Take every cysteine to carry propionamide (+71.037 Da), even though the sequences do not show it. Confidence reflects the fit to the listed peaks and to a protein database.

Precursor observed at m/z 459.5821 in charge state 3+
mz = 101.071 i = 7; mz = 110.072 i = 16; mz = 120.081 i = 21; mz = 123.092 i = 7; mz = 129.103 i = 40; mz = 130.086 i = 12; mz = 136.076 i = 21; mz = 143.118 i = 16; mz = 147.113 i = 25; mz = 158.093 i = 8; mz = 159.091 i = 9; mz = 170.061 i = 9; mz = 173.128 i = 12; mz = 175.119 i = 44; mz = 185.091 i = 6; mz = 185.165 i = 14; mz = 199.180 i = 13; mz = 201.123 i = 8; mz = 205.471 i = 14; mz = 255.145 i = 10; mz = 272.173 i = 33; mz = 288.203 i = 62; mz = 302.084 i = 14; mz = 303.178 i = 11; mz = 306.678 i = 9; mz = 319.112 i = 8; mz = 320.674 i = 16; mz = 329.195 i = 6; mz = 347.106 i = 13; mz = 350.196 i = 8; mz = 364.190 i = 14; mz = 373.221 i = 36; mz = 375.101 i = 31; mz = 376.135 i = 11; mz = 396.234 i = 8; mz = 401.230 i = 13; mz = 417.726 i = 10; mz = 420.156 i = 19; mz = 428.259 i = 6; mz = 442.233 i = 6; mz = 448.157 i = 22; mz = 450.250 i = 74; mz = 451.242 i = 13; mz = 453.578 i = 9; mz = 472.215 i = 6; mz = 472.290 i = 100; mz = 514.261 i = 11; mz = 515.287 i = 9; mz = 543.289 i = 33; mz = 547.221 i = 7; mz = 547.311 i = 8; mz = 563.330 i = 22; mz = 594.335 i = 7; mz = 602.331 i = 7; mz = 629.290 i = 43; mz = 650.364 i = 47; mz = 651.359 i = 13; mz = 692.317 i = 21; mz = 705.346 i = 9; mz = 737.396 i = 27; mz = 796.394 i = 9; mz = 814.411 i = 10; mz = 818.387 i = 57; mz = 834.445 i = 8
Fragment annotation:
175.119: y1 +R
303.178: y2 +Q
450.250: y3 +F
563.330: y4 +I
650.364: y5 +S
737.396: y6 +S
834.445: y7 +P
417.726: y7^2
543.289: b4
320.674: b5^2 +P
364.190: b6^2 +S
814.411: b7 +S
158.093: y1-17
396.234: b3-18
796.394: b7-18
453.578: precursor-18^3
101.071: immonium Q
120.081: immonium F
Assignment: RKEEPSSIFQR, 0.99
Modified residues: none | Elemental formula: C59H97N19O19 | Calculated monoisotopic mass: 1375.7208 Da | Precursor error: +2.7 ppm | Intensity explained: 31% | Bond coverage: 7 of 10 | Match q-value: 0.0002 | Protein: Mediator of RNA polymerase II transcription subunit 6 (MED6, O75586) | Location: 164-174 | Taxon: Homo sapiens | Neutral mass: 1375.724 Da | Order not fixed by the main ion series: R1-E4

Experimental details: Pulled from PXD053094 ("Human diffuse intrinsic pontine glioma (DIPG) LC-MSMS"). Sample from Homo sapiens. Sample details: material: anti-Flag immunoprecipitate from whole-cell lysate; extract: Flag affinity pull-down, SDS-PAGE gel bands. The proteins underwent trypsin digestion. Measured on Q Exactive HF (HCD).